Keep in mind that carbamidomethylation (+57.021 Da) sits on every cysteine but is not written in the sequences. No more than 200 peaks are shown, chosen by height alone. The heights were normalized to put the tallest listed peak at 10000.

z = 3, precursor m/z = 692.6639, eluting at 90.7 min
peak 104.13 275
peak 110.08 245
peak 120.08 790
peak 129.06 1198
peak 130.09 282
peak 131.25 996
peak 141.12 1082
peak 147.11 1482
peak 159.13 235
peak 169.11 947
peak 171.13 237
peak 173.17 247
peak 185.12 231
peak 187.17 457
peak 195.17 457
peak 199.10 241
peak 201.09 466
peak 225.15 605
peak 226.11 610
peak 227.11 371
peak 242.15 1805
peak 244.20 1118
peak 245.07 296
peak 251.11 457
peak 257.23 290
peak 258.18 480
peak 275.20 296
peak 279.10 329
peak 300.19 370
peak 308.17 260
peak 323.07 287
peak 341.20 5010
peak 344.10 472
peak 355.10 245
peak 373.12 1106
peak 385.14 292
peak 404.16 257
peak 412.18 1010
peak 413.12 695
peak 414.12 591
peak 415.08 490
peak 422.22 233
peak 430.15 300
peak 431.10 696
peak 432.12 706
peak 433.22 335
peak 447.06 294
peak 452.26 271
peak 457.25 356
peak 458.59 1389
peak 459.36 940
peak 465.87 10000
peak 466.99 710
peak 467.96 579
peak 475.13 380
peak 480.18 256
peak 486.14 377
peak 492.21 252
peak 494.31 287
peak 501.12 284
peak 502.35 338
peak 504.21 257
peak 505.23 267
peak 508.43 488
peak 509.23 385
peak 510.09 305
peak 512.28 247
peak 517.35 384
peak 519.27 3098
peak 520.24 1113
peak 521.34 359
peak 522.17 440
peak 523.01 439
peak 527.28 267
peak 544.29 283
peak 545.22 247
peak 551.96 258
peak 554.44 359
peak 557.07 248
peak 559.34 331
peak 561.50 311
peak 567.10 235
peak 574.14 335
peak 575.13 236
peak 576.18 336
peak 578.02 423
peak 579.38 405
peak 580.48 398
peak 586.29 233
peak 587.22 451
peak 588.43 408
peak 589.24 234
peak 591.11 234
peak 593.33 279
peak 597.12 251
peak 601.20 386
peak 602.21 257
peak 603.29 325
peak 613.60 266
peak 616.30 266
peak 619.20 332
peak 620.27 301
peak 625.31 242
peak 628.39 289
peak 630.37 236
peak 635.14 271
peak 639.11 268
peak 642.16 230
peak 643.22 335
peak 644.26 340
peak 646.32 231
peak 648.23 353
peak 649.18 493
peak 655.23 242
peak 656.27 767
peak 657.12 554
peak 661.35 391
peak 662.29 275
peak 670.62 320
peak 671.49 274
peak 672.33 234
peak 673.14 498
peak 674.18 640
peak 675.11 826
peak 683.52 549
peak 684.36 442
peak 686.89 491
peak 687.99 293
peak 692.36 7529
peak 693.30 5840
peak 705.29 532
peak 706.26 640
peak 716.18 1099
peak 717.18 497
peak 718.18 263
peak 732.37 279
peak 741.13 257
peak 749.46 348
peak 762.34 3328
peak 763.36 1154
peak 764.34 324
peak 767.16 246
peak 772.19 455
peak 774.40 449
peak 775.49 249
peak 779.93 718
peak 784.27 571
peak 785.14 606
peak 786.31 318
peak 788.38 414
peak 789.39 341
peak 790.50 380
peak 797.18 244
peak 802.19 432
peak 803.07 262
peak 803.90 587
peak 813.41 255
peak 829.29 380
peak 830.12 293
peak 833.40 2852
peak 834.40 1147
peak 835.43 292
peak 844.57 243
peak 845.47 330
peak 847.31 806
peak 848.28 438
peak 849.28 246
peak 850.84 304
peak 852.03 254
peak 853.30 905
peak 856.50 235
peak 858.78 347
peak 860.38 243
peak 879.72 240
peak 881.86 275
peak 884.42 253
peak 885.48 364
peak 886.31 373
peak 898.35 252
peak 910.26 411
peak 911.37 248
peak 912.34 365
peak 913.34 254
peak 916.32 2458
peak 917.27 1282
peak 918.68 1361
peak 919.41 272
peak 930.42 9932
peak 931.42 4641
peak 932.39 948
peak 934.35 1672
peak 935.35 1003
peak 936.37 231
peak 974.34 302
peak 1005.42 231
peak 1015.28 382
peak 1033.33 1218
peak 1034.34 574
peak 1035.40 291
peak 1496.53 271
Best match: KDEPMDMSVIPAGGEPFQK
Probability: 99%
Modified residues: none | Formula: C90H142N22O30S2 | Calculated monoisotopic mass: 2074.9704 Da | Intensity explained: 38% | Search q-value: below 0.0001 | Species: Mus musculus
Annotation: {"147.11": "y1", "275.20": "y2", "422.22": "y3", "519.27": "y4", "705.29": "y6", "762.34": "y7", "833.40": "y8", "930.42": "y9", "465.87": "y9++", "244.20": "b2", "373.12": "b3", "601.20": "b5", "716.18": "b6", "847.31": "b7", "934.35": "b8", "1033.33": "b9", "129.06": "y1-H2O", "916.32": "b8-H2O", "120.08": "F immonium", "520.24": "y4 isotope", "717.18": "b6 isotope", "763.36": "y7 isotope", "834.40": "y8 isotope", "848.28": "b7 isotope", "931.42": "y9 isotope", "935.35": "b8 isotope", "1034.34": "b9 isotope"}

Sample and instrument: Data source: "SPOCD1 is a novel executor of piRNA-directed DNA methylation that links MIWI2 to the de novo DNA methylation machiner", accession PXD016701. Source species: Mus musculus. Recorded for this sample: material: foetal testis; time: embryonic day 16.5; genotype: Spocd1 HA-tagged (Spocd1HA/+); treatment: benzonase; extract: anti-HA immunoprecipitation. The sample was digested using trypsin. Instrument: Orbitrap Fusion Lumos, HCD. MS2 resolution: low (0.5 m/z tolerance).